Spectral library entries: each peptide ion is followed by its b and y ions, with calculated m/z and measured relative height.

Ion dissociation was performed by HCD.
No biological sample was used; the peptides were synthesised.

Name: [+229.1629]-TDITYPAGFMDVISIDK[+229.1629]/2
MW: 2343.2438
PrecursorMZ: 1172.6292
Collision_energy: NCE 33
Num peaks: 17
376.276 919 y1+
446.245 999 b2+
491.303 350 y2+
559.329 400 b3+
604.387 110 y3+
660.377 829 b4+
691.419 420 y4+
804.503 280 y5+
823.440 729 b5+
903.571 310 y6+
991.530 230 b7+
1018.598 80 y7+
1296.707 90 y9+
1353.729 120 y10+
1424.766 100 y11+
1441.687 110 b11+
1521.818 689 y12+

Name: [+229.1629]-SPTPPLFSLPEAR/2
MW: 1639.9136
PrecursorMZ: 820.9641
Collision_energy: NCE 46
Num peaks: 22
175.119 749 y1+
246.156 979 y2+
317.202 999 b1+
375.199 30 y3+
414.255 70 b2+
472.251 420 y4+
515.303 749 b3+
563.816 10 y10++
585.336 150 y5+
612.355 20 b4+
672.367 180 y6+
709.408 10 b5+
819.436 230 y7+
822.492 160 b6+
932.520 120 y8+
969.561 40 b7+
1029.573 210 y9+
1056.593 40 b8+
1126.625 210 y10+
1227.673 20 y11+
1324.726 80 y12+
1466.809 20 b12+

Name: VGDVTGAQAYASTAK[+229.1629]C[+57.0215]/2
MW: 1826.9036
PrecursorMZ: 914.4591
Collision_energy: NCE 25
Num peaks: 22
157.097 70 b2+
272.124 240 b3+
371.193 100 b4+
472.240 160 b5+
536.306 250 y2+
600.299 300 b7+
607.344 310 y3+
708.391 300 y4+
728.357 340 b8+
729.366 360 y12++
795.423 809 y5+
799.394 410 b9+
825.438 340 b15++
866.460 929 y6+
962.458 180 b10+
1029.524 999 y7+
1033.495 150 b11+
1100.561 619 y8+
1228.619 420 y9+
1299.656 100 y10+
1356.678 220 y11+
1457.726 100 y12+

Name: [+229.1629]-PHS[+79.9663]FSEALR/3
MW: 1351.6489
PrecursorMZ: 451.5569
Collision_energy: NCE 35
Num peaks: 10
175.119 539 y1+
232.645 390 b2++
288.203 130 y2+
316.144 170 b3++
359.240 589 y3+
464.282 250 b2+
488.283 480 y4+
497.715 20 b6++
575.315 999 y5+
722.383 150 y6+

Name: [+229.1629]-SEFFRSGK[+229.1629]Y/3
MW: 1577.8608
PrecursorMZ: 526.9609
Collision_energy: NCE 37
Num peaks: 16
182.081 100 y1+
317.202 100 b1+
342.200 30 y4++
420.250 50 y5++
446.245 739 b2+
448.745 250 b5++
492.261 30 b6++
493.785 60 y6++
539.339 180 y2+
567.319 330 y7++
593.313 999 b3+
596.361 450 y3+
631.840 170 y8++
683.393 989 y4+
740.382 300 b4+
1040.536 70 b7+